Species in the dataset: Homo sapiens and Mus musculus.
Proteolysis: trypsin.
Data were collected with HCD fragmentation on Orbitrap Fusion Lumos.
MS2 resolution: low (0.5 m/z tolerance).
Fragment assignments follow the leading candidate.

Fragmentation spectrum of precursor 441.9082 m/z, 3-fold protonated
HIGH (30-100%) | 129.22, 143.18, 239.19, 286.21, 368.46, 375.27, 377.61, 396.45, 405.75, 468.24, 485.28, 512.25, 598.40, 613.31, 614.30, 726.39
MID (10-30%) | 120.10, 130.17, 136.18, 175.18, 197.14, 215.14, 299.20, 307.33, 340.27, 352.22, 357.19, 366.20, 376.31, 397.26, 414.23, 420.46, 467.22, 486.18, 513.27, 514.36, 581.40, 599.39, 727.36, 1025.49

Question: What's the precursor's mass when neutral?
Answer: 1322.703 Da, the result of (m/z minus 1.00728) times 3.

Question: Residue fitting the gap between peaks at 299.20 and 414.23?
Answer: Observed 115.03, residue mass 115.03, matched to aspartate (D).

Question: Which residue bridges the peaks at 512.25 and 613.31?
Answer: With a residue mass of 101.05, threonine (T) matches the gap of 101.06.

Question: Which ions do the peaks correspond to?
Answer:
- 375.27: y2
- 512.25: y3
- 613.31: y4
- 307.33: y4^2
- 726.39: y5
- 420.46: y6^2
- 1025.49: y8
- 299.20: b3
- 414.23: b4
- 485.28: b5
- 129.22: y1-H2O
- 357.19: y2-H2O
- 598.40: b6 or y10^2
- 376.31: y2 13C
- 486.18: b5 13C
- 614.30: y4 13C
- 727.36: y5 13C

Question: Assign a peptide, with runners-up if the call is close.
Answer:
1) KAVDALLTHC[Nethylmaleimide]K | firm, 99%

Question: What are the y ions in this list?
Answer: y2, y3, y4, y5, y6 and y8.